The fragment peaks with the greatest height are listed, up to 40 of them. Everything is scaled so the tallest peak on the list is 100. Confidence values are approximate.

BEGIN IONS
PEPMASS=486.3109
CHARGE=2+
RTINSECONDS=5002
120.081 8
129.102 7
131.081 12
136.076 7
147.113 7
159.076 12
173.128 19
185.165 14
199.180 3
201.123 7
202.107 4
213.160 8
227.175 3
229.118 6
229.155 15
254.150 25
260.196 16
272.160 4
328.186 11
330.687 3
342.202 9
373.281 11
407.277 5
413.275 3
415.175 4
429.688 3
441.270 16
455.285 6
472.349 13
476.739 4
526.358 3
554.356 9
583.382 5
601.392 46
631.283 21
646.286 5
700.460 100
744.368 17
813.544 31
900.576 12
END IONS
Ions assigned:
147.113	y1
260.196	y2
373.281	y3
472.349	y4
601.392	y5
700.460	y6
813.544	y7
407.277	y7^2+
900.576	y8
159.076	b2
272.160	b3
129.102	y1-H2O
583.382	y5-H2O
254.150	b3-H2O
131.081	a2
173.128	int(SI-CO)
185.165	int(IV-CO)
199.180	int(LL-CO)
201.123	int(SI)
213.160	int(IV)
227.175	int(LL)
229.118	int(VE)
328.186	int(VEV)
342.202	int(IVE)
441.270	int(IVEV)
455.285	int(EVLL)
Best hit: ASIVEVLLK (prob. 99%)
Chemical formula: C45H82N10O13; Calculated mass: 970.6063 Da; Explained intensity: 80%; Bond coverage: 8 of 8; Taxon: Homo sapiens; Order not fixed by the main ion series: none

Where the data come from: The sample under study is from Homo sapiens. Conditions of this sample: extract: HLA-I bound peptides (immunoprecipitation). These peptides were analyzed without prior protease digestion. Fragmentation by HCD; spectra measured on Orbitrap Fusion Lumos.